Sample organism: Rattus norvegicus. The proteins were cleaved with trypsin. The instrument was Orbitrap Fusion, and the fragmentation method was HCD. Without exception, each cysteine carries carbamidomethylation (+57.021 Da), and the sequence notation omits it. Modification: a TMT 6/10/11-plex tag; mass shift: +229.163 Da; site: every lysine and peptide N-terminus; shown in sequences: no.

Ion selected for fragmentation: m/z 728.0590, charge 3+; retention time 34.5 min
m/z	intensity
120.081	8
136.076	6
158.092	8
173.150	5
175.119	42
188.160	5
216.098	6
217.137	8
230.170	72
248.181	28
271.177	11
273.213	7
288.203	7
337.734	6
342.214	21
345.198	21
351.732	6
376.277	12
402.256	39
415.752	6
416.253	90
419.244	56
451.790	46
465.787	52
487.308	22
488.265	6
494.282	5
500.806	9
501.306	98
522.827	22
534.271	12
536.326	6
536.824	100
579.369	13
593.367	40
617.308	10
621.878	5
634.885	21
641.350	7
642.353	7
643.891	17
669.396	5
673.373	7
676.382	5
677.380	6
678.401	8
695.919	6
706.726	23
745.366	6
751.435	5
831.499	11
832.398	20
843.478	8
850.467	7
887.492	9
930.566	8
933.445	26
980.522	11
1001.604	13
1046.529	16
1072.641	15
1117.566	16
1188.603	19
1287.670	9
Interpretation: DKEVAALTSQM(ox)DMLR (0.99)
PTMs: oxidation on M11; Formula: C86[13C]8H162N22[15N]2O30S2; Calculated monoisotopic mass: 2181.1539 Da; Explained intensity: 72%; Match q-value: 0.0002; Taxon: Rattus norvegicus; Residues whose order the peaks leave open: S9-Q10
Fragment assignments: 536.82 -> b6^2+, 501.31 -> b5^2+, 416.25 -> b3^2+, 230.17 -> intact tag, 419.24 -> y3, 465.79 -> b4^2+, 175.12 -> y1, 593.37 -> b7^2+, 933.45 -> y8-CH4SO, 706.73 -> precursor-CH4SO^3+, 487.31 -> internal KE, 634.89 -> b8-H2O^2+, 345.20 -> b1, 832.40 -> y7-CH4SO, 1188.60 -> y11-CH4SO, 643.89 -> b8^2+, 1046.53 -> y9-CH4SO, 1117.57 -> y10-CH4SO, 1072.64 -> b6, 1001.60 -> b5, 534.27 -> y4, 271.18 -> y2-NH3, 831.50 -> b3, 617.31 -> y5-CH4SO, 1287.67 -> y12-CH4SO, 158.09 -> y1-NH3, 678.40 -> b9-H2O^2+, 930.57 -> b4, 288.20 -> y2, 351.73 -> b2^2+, 745.37 -> y6-CH4SO, 216.10 -> internal SQ, 751.44 -> b10^2+